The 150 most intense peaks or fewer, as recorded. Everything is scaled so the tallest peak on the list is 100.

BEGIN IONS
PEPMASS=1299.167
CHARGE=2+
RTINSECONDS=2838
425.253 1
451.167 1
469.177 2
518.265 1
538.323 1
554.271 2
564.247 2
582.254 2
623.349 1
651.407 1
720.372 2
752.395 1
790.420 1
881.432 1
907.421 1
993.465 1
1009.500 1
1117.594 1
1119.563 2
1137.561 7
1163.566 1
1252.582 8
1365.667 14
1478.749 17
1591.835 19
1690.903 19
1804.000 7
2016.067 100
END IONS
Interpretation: YM(ox)TGLPDIVIILDQQEEYTALR (confidence 90%)
Formula: C116H185N27O38S
Theoretical neutral mass: 2596.3095 Da
Measured neutral mass: 2596.319 Da
Assigned peaks: b4-H2O at 451.17 | b4 at 469.18 | b5-CH4SO at 518.27 | int. PDIVI at 538.32 | b5-H2O at 564.25 | b5 at 582.25 | y5 at 623.35 | int. PDIVII at 651.41 | y6 at 752.40 | y7 at 881.43 | b8 at 907.42 | y8 at 1009.50 | y9 at 1137.56 | y10 at 1252.58 | y11 at 1365.67 | y12 at 1478.75 | y13 at 1591.84 | y14 at 1690.90 | y15 at 1804.00 | y17 at 2016.07

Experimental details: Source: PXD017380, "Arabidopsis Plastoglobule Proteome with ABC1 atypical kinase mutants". In terms of species, the sample is from Arabidopsis thaliana. Sample conditions: strain: Col-0; time: 2.5 weeks growth; medium: soil, 16 hour photoperiod. Proteolysis was carried out with trypsin. Mass spectrometer: Q Exactive.